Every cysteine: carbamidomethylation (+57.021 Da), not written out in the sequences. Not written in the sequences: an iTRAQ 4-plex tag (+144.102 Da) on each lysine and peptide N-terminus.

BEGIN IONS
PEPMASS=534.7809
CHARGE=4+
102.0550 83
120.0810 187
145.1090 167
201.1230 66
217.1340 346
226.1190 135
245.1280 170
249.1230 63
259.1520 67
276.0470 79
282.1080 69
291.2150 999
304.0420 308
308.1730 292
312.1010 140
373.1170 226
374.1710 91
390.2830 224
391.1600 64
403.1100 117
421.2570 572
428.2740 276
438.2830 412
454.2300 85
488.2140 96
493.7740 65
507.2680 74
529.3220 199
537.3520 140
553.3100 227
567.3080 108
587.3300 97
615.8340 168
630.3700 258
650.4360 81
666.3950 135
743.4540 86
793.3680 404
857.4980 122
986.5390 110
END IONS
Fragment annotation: 291.2150: y1 +K | 428.2740: y2 +H | 529.3220: y3 +T | 630.3700: y4 +T | 743.4540: y5 +L | 857.4980: y6 +N | 986.5390: y7 +E | 493.7740: y7^2 | 567.3080: y8^2 +F | 615.8340: y9^2 +P | 308.1730: b1 +Y | 421.2570: b2 +I | 793.3680: b5 +PCD | 217.1340: int PF-CO | 245.1280: int PF | 373.1170: int PCD | 374.1710: int PFE | 391.1600: int FEN | 488.2140: int PFEN | 102.0550: immonium E | 120.0810: immonium F | 145.1090: intact tag
Possible peptides:
1. YIPCDIPFENLTTHK (secure, 99%)
Mods: only the fixed ones | Formula: C92[13C]6H150N22[15N]2O27S | Calculated mass: 2135.0965 Da | Intensity explained: 67% | Source protein: Stabilizer of axonemal microtubules 1 (Saxo1, B1AXP3) | Location: 229-243 | Taxon: Mus musculus | Measured neutral mass: 2135.094 Da | Order taken from the database: P3-D5

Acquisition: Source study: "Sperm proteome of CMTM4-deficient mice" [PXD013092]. Sample origin: Mus musculus. Experimental condition: material: sperm; itraq mix: Cmtm4 knockout and wild type. Digestion enzyme: trypsin. Tandem mass spectra were obtained on Q Exactive.